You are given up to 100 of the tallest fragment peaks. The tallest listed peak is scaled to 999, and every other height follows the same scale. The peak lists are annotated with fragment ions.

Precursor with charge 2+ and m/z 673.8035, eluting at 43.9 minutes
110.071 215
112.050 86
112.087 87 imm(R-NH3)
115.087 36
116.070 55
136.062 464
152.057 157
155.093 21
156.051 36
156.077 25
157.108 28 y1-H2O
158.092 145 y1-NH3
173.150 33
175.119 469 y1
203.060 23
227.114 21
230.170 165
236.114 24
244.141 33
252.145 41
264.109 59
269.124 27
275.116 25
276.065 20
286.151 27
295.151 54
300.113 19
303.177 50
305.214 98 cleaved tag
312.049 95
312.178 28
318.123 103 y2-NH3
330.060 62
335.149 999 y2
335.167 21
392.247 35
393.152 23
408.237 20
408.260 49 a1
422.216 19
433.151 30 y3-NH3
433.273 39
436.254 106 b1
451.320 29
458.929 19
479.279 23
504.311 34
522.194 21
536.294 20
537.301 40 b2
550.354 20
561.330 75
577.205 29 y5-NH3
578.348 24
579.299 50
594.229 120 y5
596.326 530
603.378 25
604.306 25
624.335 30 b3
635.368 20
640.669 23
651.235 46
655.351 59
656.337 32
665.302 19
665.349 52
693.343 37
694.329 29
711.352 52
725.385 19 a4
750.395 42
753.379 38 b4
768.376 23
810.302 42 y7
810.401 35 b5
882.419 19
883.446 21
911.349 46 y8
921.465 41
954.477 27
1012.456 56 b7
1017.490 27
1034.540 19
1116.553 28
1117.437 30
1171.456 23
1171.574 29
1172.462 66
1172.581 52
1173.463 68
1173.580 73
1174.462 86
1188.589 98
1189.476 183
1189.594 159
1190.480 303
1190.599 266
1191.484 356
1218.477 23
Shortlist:
1. (tmtpro)-MTSEGSDC(cam)R [0.99]
Mods: a TMTpro tag on the N-terminus and carbamidomethylation on C8 | Chemical formula: C45[13C]7H88N14[15N]2O21S2 | Calculated mass: 1345.5927 Da | Precursor error: -0.2 ppm | Intensity explained: 32% | Backbone bonds with an ion: 7 of 8 | Protein's organism: Homo sapiens | Precursor neutral mass: 1345.592 Da | Residues whose order the peaks leave open: S6-D7

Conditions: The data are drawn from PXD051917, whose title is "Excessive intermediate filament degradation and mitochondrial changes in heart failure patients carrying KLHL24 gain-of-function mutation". The sample comes from Homo sapiens. The proteins were cleaved with trypsin. Setup: Orbitrap Exploris 480, HCD.